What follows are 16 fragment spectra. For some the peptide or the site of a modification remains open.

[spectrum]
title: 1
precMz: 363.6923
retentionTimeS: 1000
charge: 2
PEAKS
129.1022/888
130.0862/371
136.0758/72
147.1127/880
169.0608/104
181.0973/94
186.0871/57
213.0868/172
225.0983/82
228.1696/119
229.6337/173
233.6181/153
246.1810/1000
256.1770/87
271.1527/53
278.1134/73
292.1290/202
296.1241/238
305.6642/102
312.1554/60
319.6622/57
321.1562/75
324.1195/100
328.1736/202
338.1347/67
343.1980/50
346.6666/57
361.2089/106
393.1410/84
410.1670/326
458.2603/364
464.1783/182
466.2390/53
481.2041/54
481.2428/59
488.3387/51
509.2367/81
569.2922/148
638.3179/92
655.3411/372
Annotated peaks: 147.1127 y1 +K, 246.1810 y2 +V, 361.2089 y3 +D, 458.2603 y4 +P, 229.6337 y4 2+, 271.1527 y5 2+ +T(-h2o), 655.3411 y6 +N, 328.1736 y6 2+, 186.0871 b2 +AN, 481.2041 b5 +T(-h2o)PD, 129.1022 y1-H2O, 130.0862 y1-NH3, 228.1696 y2-H2O, 343.1980 y3-H2O, 638.3179 y6-NH3, 319.6622 y6-NH3 2+, 169.0608 b2-NH3, 464.1783 b5-NH3, 181.0973 int. T(-h2o)P, 213.0868 int. PD, 278.1134 int. T(-h2o)PD-H2O, 296.1241 int. T(-h2o)PD, 312.1554 int. PDV, 410.1670 int. NT(-h2o)PD
Best match: ANT(-h2o)PDVK, highly likely
Share of listed intensity explained: 81% | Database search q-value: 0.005 | Residues the ladder does not order: none

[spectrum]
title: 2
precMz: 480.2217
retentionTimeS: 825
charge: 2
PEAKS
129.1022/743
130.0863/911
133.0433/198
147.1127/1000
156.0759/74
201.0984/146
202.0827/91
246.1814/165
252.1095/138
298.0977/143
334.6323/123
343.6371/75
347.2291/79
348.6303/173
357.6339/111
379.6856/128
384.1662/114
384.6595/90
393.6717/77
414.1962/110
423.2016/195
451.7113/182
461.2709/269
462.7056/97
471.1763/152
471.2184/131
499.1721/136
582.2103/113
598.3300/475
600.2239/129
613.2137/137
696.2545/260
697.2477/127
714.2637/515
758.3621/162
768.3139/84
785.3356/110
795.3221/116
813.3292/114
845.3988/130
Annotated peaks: 147.1127 y1 +K, 246.1814 y2 +V, 347.2291 y3 +T, 461.2709 y4 +N, 598.3300 y5 +H, 758.3621 y6 +C(cam), 379.6856 y6 2+, 845.3988 y7 +S, 423.2016 y7 2+, 451.7113 y8 2+ +G, 202.0827 b3 +GGS, 499.1721 b5 +C(cam)H, 613.2137 b6 +N, 714.2637 b7 +T, 357.6339 b7 2+, 813.3292 b8 +V, 129.1022 y1-H2O, 130.0863 y1-NH3, 414.1962 y7-H2O 2+, 696.2545 b7-H2O, 348.6303 b7-H2O 2+, 795.3221 b8-H2O, 471.1763 a5, 785.3356 a8, 471.2184 prec-H2O 2+, 252.1095 int. HN, 298.0977 int. C(cam)H, 133.0433 imm C(cam)
Best match: GGSC(cam)HNTVK, almost certain
Share of listed intensity explained: 85% | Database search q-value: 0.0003 | Residues the ladder does not order: none

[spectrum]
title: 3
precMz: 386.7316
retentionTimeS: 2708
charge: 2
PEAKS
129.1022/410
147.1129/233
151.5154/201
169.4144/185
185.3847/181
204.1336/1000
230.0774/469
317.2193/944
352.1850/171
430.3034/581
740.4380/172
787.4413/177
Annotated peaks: 147.1129 y1 +K, 204.1336 y2 +G, 317.2193 y3 +I, 430.3034 y4 +I, 230.0774 b2 +ND, 129.1022 y1-H2O
Best match: NDLIIGK, almost certain
Share of listed intensity explained: 77% | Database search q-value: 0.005 | Residues the ladder does not order: N1-D2

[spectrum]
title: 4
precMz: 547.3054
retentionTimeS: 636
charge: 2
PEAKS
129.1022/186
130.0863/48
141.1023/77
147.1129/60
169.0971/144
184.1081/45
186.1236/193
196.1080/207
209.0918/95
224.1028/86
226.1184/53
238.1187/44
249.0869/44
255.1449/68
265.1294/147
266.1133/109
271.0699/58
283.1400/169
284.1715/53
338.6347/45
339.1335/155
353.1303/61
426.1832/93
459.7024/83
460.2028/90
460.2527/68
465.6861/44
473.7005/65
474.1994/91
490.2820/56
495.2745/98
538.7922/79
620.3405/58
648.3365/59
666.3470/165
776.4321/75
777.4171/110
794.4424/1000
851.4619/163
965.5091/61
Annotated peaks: 147.1129 y1 +K, 284.1715 y2 +H, 794.4424 y6, 490.2820 y7 2+ +K(cam), 129.1022 y1-H2O, 130.0863 y1-NH3, 777.4171 y6-NH3, 283.1400 b2-NH3, 226.1184 b4-NH3 2+, 538.7922 prec-NH3 2+, 648.3365 int. PARWH
Best match: NK(cam)PARWHK, less likely; or (cam)-NKPARWHK, less likely

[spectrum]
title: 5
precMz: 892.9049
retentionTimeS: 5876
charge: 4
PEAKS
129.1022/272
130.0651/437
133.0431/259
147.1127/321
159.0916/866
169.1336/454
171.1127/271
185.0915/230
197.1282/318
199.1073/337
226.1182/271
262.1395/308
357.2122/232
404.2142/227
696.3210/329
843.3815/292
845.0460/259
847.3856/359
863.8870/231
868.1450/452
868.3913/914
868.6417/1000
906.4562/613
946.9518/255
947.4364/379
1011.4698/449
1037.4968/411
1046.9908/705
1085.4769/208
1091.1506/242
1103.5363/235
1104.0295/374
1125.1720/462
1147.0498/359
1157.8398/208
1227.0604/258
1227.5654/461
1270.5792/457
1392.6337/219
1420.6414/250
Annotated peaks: 147.1127 y1 +K, 262.1395 y2 +D, 404.2142 y4 +AA, 696.3210 y6 +YE, 906.4562 y8 +PI, 1037.4968 y9 +M, 946.9518 y15 2+, 1011.4698 y16 2+ +E, 1046.9908 y17 2+ +A, 1103.5363 y18 2+ +L, 1147.0498 y19 2+ +S, 1227.0604 y20 2+ +C(cam), 1270.5792 y21 2+ +S, 847.3856 y21 3+, 1420.6414 y24 2+ +GGW, 947.4364 y24 3+, 1091.1506 y28 3+, 868.1450 y30 4+ +PT, 197.1282 b2 +VP, 843.3815 b9, 129.1022 y1-H2O, 169.1336 a2, 171.1127 int. PT-CO, 199.1073 int. PT, 133.0431 imm C(cam), 159.0916 imm W, 868.3913 y30 4+ isotope, 868.6417 y30 4+ 2nd isotope, 1104.0295 y18 2+ isotope, 1227.5654 y20 2+ isotope
Best match: VPTSNTEGGWSC(cam)SLAEYIRH(cam)NDMPIYEAADK, about even; or VPTSNTEGGWSC(cam)SLAEYIRHND(cam)MPIYEAADK, less likely

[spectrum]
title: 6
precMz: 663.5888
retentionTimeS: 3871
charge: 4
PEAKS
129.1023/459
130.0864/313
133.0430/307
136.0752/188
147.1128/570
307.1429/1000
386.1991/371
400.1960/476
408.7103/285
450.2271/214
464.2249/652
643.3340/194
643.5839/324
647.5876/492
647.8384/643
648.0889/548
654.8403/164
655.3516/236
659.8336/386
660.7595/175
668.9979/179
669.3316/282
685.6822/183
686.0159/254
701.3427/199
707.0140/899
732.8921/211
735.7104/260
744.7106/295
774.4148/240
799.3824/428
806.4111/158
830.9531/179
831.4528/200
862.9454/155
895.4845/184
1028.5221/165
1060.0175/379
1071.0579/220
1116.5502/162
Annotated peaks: 147.1128 y1 +K, 307.1429 y2 +C(cam), 732.8921 y12 2+, 806.4111 y13 2+ +M(ox), 862.9454 y14 2+ +L, 400.1960 b3 +(cam)-ADR, 799.3824 b6 +VYH, 464.2249 b7 2+ +Q, 668.9979 b16 3+, 1060.0175 b17 2+ +N, 707.0140 b17 3+, 1116.5502 b18 2+ +L, 744.7106 b18 3+, 129.1023 y1-H2O, 130.0864 y1-NH3, 774.4148 y13-CH4SO 2+, 830.9531 y14-CH4SO 2+, 647.5876 prec-CH4SO 4+, 133.0430 imm C(cam), 136.0752 imm Y, 647.8384 prec-CH4SO 4+ isotope, 648.0889 prec-CH4SO 4+ 2nd isotope, 669.3316 b16 3+ isotope, 831.4528 y14-CH4SO 2+ isotope
Best match: (cam)-ADRVYHQLM(ox)GHRPQLENLLC(cam)K, about even; or ADRVYH(cam)QLM(ox)GHRPQLENLLC(cam)K, less likely

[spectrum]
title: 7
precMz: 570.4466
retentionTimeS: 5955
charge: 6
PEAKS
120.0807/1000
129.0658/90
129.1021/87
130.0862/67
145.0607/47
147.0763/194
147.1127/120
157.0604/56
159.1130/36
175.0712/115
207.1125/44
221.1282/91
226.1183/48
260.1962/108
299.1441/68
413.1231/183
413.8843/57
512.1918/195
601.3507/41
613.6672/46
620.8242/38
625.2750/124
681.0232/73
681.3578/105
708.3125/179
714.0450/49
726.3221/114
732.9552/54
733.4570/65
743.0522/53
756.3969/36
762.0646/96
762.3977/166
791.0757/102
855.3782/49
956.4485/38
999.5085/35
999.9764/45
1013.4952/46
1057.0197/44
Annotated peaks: 147.1127 y1 +K, 260.1962 y2 +I, 601.3507 y11 2+, 681.0232 y18 3+, 714.0450 y19 3+ +V, 743.0522 y20 3+ +S, 762.0646 y21 3+ +G, 791.0757 y22 3+ +S, 413.1231 b3 +DC(cam)H, 512.1918 b4 +V, 625.2750 b5 +L, 726.3221 b6 +T, 129.1021 y1-H2O, 130.0862 y1-NH3, 708.3125 b6-H2O, 855.3782 b7-H2O, 145.0607 int. SG, 147.0763 int. SS-CO, 157.0604 int. SS-H2O, 175.0712 int. SS, 226.1183 int. PQ, 120.0807 imm F, 681.3578 y18 3+ isotope, 762.3977 y21 3+ isotope
Best match: DC(cam)HVLTFSSSGSVSDHLVLHPQLATGNFIIK, carrying a calcium ion in place of two protons (+37.947 Da) at an undetermined site, about even

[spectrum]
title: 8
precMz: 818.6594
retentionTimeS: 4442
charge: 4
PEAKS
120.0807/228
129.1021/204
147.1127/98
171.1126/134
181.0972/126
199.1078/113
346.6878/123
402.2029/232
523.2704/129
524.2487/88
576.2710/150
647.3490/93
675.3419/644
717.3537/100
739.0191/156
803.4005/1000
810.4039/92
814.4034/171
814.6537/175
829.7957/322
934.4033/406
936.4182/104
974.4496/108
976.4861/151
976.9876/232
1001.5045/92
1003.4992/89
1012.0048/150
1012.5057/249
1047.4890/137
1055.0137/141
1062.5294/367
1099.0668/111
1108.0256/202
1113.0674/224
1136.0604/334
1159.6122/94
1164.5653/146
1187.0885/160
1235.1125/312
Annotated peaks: 147.1127 y1 +K, 523.2704 y5, 717.3537 y7 +GH, 934.4033 y9 +GC(cam), 1047.4890 y10 +L, 524.2487 y10 2+, 976.4861 y18 2+, 1012.0048 y19 2+ +A, 1062.5294 y20 2+ +T, 1136.0604 y21 2+ +F, 1235.1125 y23 2+ +PT, 576.2710 b5, 675.3419 b6 +V, 803.4005 b7 +Q, 402.2029 b7 2+, 1001.5045 b9 +PT, 1113.0674 b20 2+, 129.1021 y1-H2O, 1003.4992 y19-NH3 2+, 1055.0137 b19-NH3 2+, 647.3490 a6, 814.4034 prec-NH3 4+, 171.1126 int. LG, 181.0972 int. PT-H2O, 199.1078 int. PT, 120.0807 imm F, 814.6537 prec-NH3 4+ isotope, 976.9876 y18 2+ isotope, 1012.5057 y19 2+ isotope
Best match: (cam)-SSRTSVQPTFTASQYRALSVLGC(cam)GHTSSTK, less likely

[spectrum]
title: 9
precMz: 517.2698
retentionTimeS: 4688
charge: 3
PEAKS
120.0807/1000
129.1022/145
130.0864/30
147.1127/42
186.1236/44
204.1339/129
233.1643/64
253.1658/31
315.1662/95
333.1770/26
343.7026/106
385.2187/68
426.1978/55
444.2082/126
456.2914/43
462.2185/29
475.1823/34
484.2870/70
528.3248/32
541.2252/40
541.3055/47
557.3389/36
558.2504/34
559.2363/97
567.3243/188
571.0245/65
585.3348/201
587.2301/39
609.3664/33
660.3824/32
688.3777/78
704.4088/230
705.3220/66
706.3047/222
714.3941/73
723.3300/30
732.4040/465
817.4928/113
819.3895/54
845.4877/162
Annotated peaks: nothing assigned
Best match: no peptide assigned

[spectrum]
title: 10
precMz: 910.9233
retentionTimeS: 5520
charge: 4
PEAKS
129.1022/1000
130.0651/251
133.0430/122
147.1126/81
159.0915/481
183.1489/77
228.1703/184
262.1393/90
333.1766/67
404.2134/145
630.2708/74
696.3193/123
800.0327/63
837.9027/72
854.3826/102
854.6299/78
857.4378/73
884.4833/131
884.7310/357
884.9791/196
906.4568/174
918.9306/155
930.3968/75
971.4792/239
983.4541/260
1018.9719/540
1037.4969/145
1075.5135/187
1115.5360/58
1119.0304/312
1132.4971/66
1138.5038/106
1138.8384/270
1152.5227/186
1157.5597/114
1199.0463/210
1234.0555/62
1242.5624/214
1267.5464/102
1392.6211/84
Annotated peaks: 147.1126 y1 +K, 262.1393 y2 +D, 333.1766 y3 +A, 404.2134 y4 +A, 696.3193 y6 +YE, 906.4568 y8 +PI, 1037.4969 y9 +M, 1152.5227 y10 +D, 1267.5464 y11 +N(deam), 918.9306 y15 2+, 983.4541 y16 2+ +E, 1018.9719 y17 2+ +A, 1075.5135 y18 2+ +L, 1199.0463 y20 2+ +C(cam)S, 1242.5624 y21 2+ +S, 1392.6211 y24 2+ +GGW, 1138.5038 y30 3+, 228.1703 b2 +KV, 857.4378 b8, 971.4792 b10 +GG, 1157.5597 b11 +W, 1119.0304 b20 2+, 129.1022 y1-H2O, 1234.0555 y21-NH3 2+, 630.2708 int. PTSNTE, 133.0430 imm C(cam), 159.0915 imm W, 1138.8384 y30 3+ isotope
Best match: KVPTSNTEGGWSC(cam)SLAEYIRHN(deam)DMPIYEAADK, highly likely
Share of listed intensity explained: 79% | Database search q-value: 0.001 | Residues the ladder does not order: K1-V2, P3-E8, C13-S14, Y18-R20, P25-I26, Y27-E28

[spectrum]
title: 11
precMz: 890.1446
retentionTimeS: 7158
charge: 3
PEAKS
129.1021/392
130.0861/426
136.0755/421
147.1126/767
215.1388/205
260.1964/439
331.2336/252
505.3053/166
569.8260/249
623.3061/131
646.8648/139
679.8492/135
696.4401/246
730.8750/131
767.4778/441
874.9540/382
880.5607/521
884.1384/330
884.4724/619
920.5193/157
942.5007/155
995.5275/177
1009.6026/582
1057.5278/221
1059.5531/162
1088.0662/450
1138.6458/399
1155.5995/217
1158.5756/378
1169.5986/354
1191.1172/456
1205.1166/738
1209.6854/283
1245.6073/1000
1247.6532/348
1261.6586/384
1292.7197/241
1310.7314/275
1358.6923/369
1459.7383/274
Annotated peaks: 147.1126 y1 +K, 260.1964 y2 +L, 331.2336 y3 +A, 920.5193 y8, 1057.5278 y9 +D(na), 1158.5756 y10 +T, 1245.6073 y11 +S, 623.3061 y11 2+, 1358.6923 y12 +L, 679.8492 y12 2+, 1459.7383 y13 +T, 696.4401 b6, 767.4778 b7 +A, 880.5607 b8 +L, 1009.6026 b9 +E, 505.3053 b9 2+, 1138.6458 b10 +E, 569.8260 b10 2+, 1209.6854 b11 +A, 1310.7314 b12 +T, 874.9540 b16 2+, 995.5275 b18 2+ +LQ, 1059.5531 b19 2+ +Q, 1088.0662 b20 2+ +G, 1169.5986 b21 2+ +Y, 1205.1166 b22 2+ +A, 1261.6586 b23 2+ +L, 129.1021 y1-H2O, 130.0861 y1-NH3, 1292.7197 b12-H2O, 646.8648 b12-H2O 2+, 215.1388 a2, 884.1384 prec-H2O 3+, 884.4724 prec-NH3 3+, 136.0755 imm Y
Best match: EIARLLALEEATLSTDLQQGYALK with a sodium ion in place of a proton (+21.982 Da) (unlocalised), highly likely

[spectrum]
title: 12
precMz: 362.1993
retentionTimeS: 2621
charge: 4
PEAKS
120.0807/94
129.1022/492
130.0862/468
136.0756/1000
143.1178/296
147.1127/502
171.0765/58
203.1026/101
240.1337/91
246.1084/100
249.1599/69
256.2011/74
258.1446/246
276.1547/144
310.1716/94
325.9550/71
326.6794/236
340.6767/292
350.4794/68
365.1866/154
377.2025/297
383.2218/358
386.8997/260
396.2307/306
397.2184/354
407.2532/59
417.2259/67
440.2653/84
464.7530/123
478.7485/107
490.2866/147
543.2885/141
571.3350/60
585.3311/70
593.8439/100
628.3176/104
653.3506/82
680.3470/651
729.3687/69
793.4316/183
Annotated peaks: 147.1127 y1 +K, 276.1547 y2 +E, 377.2025 y3 +T, 490.2866 y4 +L, 653.3506 y5 +Y, 543.2885 b4, 680.3470 b5 +H, 340.6767 b5 2+, 793.4316 b6 +L, 397.2184 b6 2+, 478.7485 b7 2+ +Y, 129.1022 y1-H2O, 130.0862 y1-NH3, 258.1446 y2-H2O, 246.1084 a2, 407.2532 int. LRH, 136.0756 imm Y
Best match: (cam)-SELRHLYLTEK, more likely than not

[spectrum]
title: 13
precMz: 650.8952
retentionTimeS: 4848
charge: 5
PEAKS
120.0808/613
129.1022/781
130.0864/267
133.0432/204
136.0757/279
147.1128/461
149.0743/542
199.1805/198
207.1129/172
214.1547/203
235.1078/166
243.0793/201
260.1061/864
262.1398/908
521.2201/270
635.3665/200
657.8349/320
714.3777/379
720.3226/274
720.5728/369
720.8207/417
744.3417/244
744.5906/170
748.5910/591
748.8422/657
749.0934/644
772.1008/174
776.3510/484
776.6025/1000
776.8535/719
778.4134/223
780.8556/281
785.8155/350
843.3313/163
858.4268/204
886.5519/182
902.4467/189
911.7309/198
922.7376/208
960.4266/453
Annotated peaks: 147.1128 y1 +K, 262.1398 y2 +D, 521.2201 y5 +SGD, 785.8155 y13 2+, 843.3313 y14 2+ +N(deam), 260.1061 b2 +MQ, 129.1022 y1-H2O, 130.0864 y1-NH3, 243.0793 b2-NH3, 120.0808 imm F, 133.0432 imm C(cam), 136.0757 imm Y
Best match: MQILVERFKPYC(cam)N(deam)FDKYDEDHSGDDK, highly likely
Share of listed intensity explained: 35% | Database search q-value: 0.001 | Residues the ladder does not order: M1-Q2, I3-C12, F14-H21, S22-D24

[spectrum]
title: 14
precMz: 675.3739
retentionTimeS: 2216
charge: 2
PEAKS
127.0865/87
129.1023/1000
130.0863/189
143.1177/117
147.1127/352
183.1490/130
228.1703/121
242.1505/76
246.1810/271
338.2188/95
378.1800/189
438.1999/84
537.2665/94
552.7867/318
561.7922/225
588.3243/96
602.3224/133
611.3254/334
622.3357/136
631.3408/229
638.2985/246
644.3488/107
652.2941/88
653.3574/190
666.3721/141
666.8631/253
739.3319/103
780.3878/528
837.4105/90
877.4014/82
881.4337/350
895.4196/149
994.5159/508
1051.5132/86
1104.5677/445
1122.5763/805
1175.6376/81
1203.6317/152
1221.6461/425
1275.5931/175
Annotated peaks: 147.1127 y1 +K, 246.1810 y2 +V, 780.3878 y7, 881.4337 y8 +T, 994.5159 y9 +L, 1122.5763 y10 +Q, 561.7922 y10 2+, 1221.6461 y11 +V, 611.3254 y11 2+, 228.1703 b2 +KV, 1104.5677 b10, 552.7867 b10 2+, 1203.6317 b11 +V, 602.3224 b11 2+, 129.1023 y1-H2O, 130.0863 y1-NH3, 338.2188 b3-H2O, 1175.6376 a11, 666.3721 prec-H2O 2+, 666.8631 prec-NH3 2+, 242.1505 int. QL
Best match: KVQLTPGQTEVK + a sodium ion in place of a proton (+21.982 Da) (site open), highly likely

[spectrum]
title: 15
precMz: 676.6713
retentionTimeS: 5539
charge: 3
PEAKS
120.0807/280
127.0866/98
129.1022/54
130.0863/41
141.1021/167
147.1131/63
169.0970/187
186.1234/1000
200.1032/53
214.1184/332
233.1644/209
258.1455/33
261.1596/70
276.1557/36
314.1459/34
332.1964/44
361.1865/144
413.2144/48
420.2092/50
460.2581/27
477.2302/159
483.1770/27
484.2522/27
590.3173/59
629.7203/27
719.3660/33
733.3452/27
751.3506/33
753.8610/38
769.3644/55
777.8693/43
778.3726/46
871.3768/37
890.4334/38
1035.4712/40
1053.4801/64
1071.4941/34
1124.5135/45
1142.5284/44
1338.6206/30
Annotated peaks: 147.1131 y1 +K, 276.1557 y2 +E, 420.2092 y4 +GS, 477.2302 y5 +G, 590.3173 y6 +L, 871.3768 y8 +QE(al), 1071.4941 y10 +SL, 1142.5284 y11 +A, 777.8693 y15 2+, 214.1184 b2 +NV, 361.1865 b3 +F, 129.1022 y1-H2O, 130.0863 y1-NH3, 258.1455 y2-H2O, 1053.4801 y10-H2O, 1124.5135 y11-H2O, 1338.6206 y13-NH3, 733.3452 y14-H2O 2+, 769.3644 y15-NH3 2+, 186.1234 a2, 200.1032 int. AQ, 233.1644 int. FI-CO, 261.1596 int. FI, 314.1459 int. AQN, 332.1964 int. FIA, 413.2144 int. AQNV, 460.2581 int. FIAQ, 120.0807 imm F, 778.3726 y15 2+ isotope
Best match: NVFIAQNVASLQELGGSEK, carrying an aluminium ion in place of three protons (+23.958 Da) at an undetermined site, highly likely

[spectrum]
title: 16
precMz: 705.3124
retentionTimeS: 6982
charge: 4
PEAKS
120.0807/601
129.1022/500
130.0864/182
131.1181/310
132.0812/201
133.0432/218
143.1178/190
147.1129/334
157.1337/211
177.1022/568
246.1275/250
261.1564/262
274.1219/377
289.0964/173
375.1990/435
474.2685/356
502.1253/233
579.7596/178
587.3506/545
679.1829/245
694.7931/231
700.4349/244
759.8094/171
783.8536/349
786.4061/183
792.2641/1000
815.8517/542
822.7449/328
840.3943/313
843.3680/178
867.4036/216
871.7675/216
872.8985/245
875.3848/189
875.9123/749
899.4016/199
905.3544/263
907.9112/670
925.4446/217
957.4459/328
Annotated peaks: 147.1129 y1 +K, 261.1564 y2 +N, 375.1990 y3 +N, 474.2685 y4 +V, 587.3506 y5 +L, 700.4349 y6 +L, 694.7931 y12 2+, 815.8517 y14 2+ +LE, 907.9112 y16 2+ +AL, 957.4459 y17 2+ +V, 274.1219 b2 +IC(cam), 792.2641 b6, 905.3544 b7 +L, 129.1022 y1-H2O, 130.0864 y1-NH3, 783.8536 y14-CH4SO 2+, 875.9123 y16-CH4SO 2+, 899.4016 y16-NH3 2+, 925.4446 y17-CH4SO 2+, 246.1275 a2, 289.0964 int. C(cam)Q, 133.0432 imm C(cam)
Best match: IC(cam)QDC(cam)DLVALLEDDSGM(ox)ELLVNNK, carrying a calcium ion in place of two protons (+37.947 Da) at an undetermined site, highly likely

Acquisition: Digestion protease: trypsin. Recorded with HCD fragmentation (instrument: Orbitrap Exploris 480).